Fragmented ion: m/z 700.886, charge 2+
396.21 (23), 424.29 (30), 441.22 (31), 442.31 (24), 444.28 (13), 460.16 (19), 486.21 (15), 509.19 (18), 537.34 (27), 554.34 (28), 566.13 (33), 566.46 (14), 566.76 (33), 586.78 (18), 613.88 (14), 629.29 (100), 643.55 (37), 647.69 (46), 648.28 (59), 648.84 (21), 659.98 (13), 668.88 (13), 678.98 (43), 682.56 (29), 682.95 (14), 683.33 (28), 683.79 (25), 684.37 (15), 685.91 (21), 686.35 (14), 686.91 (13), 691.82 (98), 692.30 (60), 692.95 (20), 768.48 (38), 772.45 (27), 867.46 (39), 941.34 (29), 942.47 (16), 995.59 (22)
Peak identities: y7 = 629.29; b7 = 772.45; y10-NH3 = 995.59; y12++ or b13++ = 613.88; precursor-H2O++ = 691.82
Best candidate: SSLTQVRPVSGGGR 60%
Observed mass: 1399.757 Da

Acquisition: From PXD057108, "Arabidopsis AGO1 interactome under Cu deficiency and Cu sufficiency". Sample from Arabidopsis thaliana. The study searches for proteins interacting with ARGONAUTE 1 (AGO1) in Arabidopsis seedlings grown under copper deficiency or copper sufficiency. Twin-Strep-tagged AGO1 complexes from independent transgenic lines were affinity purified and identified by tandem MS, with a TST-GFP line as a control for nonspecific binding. Recorded for this sample: strain: Col-0; material: seedlings; time: 12 days growth; extract: Strep-Tactin affinity purification of TST-AGO1 complexes. Digestion enzyme: trypsin. Fragment spectra were generated by CID and measured on Orbitrap Fusion. The fragment scans are low resolution (about ±0.5 m/z).